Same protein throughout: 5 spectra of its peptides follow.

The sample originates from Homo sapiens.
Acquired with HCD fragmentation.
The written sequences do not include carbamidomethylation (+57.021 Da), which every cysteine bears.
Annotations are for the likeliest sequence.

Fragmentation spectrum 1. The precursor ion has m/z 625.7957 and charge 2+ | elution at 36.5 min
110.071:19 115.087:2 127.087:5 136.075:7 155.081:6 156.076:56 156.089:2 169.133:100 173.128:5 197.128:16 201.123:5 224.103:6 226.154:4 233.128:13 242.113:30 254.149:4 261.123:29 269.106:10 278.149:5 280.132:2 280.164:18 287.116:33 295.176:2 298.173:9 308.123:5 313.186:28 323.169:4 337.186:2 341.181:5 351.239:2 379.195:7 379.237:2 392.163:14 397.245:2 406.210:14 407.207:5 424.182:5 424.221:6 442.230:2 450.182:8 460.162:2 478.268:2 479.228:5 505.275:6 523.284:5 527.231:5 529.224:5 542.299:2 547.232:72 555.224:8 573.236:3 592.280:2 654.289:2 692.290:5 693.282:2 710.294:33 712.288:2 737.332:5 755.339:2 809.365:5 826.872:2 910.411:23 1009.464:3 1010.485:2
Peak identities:
* 156.076 = y_1 +H
* 287.116 = y_2 +M
* 450.182 = y_3 +Y
* 547.232 = y_4 +P
* 710.294 = y_5 +Y
* 809.365 = y_6 +V
* 910.411 = y_7 +T
* 242.113 = b_3 +SGP
* 341.181 = b_4 +V
* 442.230 = b_5 +T
* 269.106 = y_2-H2O
* 529.224 = y_4-H2O
* 224.103 = b_3-H2O
* 323.169 = b_4-H2O
* 424.221 = b_5-H2O
* 523.284 = b_6-H2O
* 313.186 = a_4
* 127.087 = int GP-CO
* 155.081 = int GP
* 169.133 = int PV-CO
* 173.128 = int VT-CO
* 197.128 = int PV
* 201.123 = int VT
* 233.128 = int YP-CO
* 254.149 = int GPV
* 261.123 = int YP
* 280.164 = int PVT-H2O
* 298.173 = int PVT
* 392.163 = int PYM
* 397.245 = int PVTV
* 424.182 = int YPY
* 555.224 = int YPYM
* 110.071 = imm H
* 136.075 = imm Y
Peptide matches:
#1 SGPVTVYPYMH - 0.99

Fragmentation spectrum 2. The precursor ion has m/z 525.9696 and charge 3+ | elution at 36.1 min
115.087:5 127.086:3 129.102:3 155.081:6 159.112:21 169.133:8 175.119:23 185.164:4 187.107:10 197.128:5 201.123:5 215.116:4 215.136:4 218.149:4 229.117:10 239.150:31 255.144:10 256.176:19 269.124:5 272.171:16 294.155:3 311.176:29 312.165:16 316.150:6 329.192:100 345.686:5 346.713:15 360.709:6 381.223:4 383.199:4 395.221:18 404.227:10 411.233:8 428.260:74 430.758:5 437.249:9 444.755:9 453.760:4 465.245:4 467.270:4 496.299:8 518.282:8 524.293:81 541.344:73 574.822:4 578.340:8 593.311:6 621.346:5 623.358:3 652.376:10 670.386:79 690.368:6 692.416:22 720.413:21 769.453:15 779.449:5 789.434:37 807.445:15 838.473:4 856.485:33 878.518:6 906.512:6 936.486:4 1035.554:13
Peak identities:
* 175.119 = y_1 +R
* 272.171 = y_2 +P
* 329.192 = y_3 +G
* 428.260 = y_4 +V
* 541.344 = y_5 +L
* 670.386 = y_6 +E
* 769.453 = y_7 +V
* 856.485 = y_8 +S
* 256.176 = b_2 +VR
* 467.270 = b_5 +PGG
* 524.293 = b_6 +G
* 621.346 = b_7 +P
* 311.176 = b_7 2+
* 720.413 = b_8 +V
* 360.709 = b_8 2+
* 807.445 = b_9 +S
* 404.227 = b_9 2+
* 906.512 = b_10 +V
* 453.760 = b_10 2+
* 1035.554 = b_11 +E
* 518.282 = b_11 2+
* 574.822 = b_12 2+ +L
* 255.144 = y_2-NH3
* 312.165 = y_3-NH3
* 411.233 = y_4-NH3
* 652.376 = y_6-H2O
* 838.473 = y_8-H2O
* 239.150 = b_2-NH3
* 789.434 = b_9-H2O
* 395.221 = b_9-H2O 2+
* 444.755 = b_10-H2O 2+
* 496.299 = a_6
* 692.416 = a_8
* 779.449 = a_9
* 878.518 = a_10
* 127.086 = int PG-CO
* 155.081 = int PG
* 159.112 = int VS-CO
* 169.133 = int PV-CO
* 187.107 = int VS
* 197.128 = int PV
* 201.123 = int VE-CO
* 229.117 = int VE
* 269.124 = int PGGG
* 316.150 = int SVE
* 465.245 = int PGGGPV
Peptide matches:
#1 VRPGGGPVSVELVGPR - 0.99

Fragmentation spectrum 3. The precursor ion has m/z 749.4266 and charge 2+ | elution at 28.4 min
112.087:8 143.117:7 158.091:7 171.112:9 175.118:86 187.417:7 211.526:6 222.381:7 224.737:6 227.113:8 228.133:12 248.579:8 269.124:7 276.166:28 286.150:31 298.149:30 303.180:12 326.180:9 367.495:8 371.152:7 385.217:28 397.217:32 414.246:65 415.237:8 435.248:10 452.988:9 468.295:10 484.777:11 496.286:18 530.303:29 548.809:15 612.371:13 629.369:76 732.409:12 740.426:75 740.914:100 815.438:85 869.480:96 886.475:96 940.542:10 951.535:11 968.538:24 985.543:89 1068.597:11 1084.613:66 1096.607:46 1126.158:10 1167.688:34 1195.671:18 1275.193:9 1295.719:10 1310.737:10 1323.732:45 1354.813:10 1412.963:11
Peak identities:
* 175.118 = y_1 +R
* 303.180 = y_2 +Q
* 530.303 = y_4 +QV
* 629.369 = y_5 +V
* 815.438 = y_7 +GE
* 886.475 = y_8 +A
* 985.543 = y_9 +V
* 1084.613 = y_10 +V
* 171.112 = b_1 +(+42.01)-K
* 414.246 = b_3 +SR
* 612.371 = b_5 +VV
* 869.480 = b_8 +AGE
* 435.248 = b_8 2+
* 968.538 = b_9 +V
* 484.777 = b_9 2+
* 1096.607 = b_10 +Q
* 548.809 = b_10 2+
* 1195.671 = b_11 +V
* 1323.732 = b_12 +Q
* 158.091 = y_1-NH3
* 286.150 = y_2-NH3
* 385.217 = y_3-NH3
* 1310.737 = y_12-NH3
* 397.217 = b_3-NH3
* 496.286 = b_4-NH3
* 951.535 = b_9-NH3
* 143.117 = a_1
* 1167.688 = a_11
* 740.426 = precursor-H2O 2+
* 740.914 = precursor-NH3 2+
* 228.133 = int VQ
* 112.087 = imm R-NH3
Peptide matches:
#1 (+42.01)-KSRVVAGEVQVQR - 0.99

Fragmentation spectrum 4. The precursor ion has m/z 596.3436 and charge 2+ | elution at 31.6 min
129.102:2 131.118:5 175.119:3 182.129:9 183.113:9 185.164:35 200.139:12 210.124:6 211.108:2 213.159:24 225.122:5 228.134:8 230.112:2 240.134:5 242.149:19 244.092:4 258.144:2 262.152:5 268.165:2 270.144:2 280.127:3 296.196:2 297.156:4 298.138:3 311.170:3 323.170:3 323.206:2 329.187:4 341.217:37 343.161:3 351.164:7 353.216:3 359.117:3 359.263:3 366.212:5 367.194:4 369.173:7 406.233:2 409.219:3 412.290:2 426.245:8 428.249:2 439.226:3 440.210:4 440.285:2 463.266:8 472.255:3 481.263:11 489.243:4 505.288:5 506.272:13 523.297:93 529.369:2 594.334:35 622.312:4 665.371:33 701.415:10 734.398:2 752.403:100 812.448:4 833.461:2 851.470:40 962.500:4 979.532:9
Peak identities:
* 175.119 = y_1 +R
* 426.245 = y_4 +PGP
* 523.297 = y_5 +P
* 594.334 = y_6 +A
* 665.371 = y_7 +A
* 752.403 = y_8 +S
* 851.470 = y_9 +V
* 979.532 = y_10 +Q
* 213.159 = b_2 +VL
* 341.217 = b_3 +Q
* 440.285 = b_4 +V
* 409.219 = y_4-NH3
* 506.272 = y_5-NH3
* 734.398 = y_8-H2O
* 833.461 = y_9-H2O
* 962.500 = y_10-NH3
* 481.263 = y_10-H2O 2+
* 323.206 = b_3-H2O
* 185.164 = a_2
* 412.290 = a_4
* 200.139 = int QV-CO
* 228.134 = int QV
* 230.112 = int SAA
* 240.134 = int AAP
* 242.149 = int LQ
* 258.144 = int VSA
* 323.170 = int APPG
* 428.249 = int LQVS
Peptide matches:
#1 VLQVSAAPPGPR - 0.99

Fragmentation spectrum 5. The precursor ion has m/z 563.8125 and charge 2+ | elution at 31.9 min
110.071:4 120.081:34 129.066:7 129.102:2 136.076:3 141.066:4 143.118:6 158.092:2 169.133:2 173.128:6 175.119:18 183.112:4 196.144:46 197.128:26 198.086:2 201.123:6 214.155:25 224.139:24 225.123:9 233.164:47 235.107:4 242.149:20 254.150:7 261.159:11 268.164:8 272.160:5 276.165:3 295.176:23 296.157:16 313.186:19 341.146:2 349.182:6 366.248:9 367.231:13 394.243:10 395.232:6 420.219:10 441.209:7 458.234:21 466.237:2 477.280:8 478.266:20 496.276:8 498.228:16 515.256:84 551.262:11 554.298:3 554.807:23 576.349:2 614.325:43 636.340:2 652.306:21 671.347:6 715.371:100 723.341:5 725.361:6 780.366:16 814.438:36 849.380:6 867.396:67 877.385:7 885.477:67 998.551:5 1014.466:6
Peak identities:
* 175.119 = y_1 +R
* 458.234 = y_4 +PGE
* 515.256 = y_5 +G
* 614.325 = y_6 +V
* 715.371 = y_7 +T
* 814.438 = y_8 +V
* 885.477 = y_9 +A
* 998.551 = y_10 +L
* 242.149 = b_2 +QL
* 313.186 = b_3 +A
* 158.092 = y_1-NH3
* 441.209 = y_4-NH3
* 498.228 = y_5-NH3
* 349.182 = y_7-H2O 2+
* 224.139 = b_2-H2O
* 225.123 = b_2-NH3
* 295.176 = b_3-H2O
* 296.157 = b_3-NH3
* 394.243 = b_4-H2O
* 395.232 = b_4-NH3
* 496.276 = b_5-NH3
* 214.155 = a_2
* 554.807 = precursor-H2O 2+
* 173.128 = int VT-CO
* 183.112 = int VT-H2O
* 201.123 = int VT
* 254.150 = int VGP
* 272.160 = int AVT
* 341.146 = int GPGE
Peptide matches:
#1 QLAVTVGPGER - 0.99

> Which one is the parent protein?
Immunoglobulin superfamily member 8 (IGSF8, Q969P0).

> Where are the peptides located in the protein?
KSRVVAGEVQVQR (92-104), VLQVSAAPPGPR (152-163), QLAVTVGPGER (304-314), VRPGGGPVSVELVGPR (510-525), SGPVTVYPYMH (565-575).

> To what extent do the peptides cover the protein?
10% (63 of 613 residues).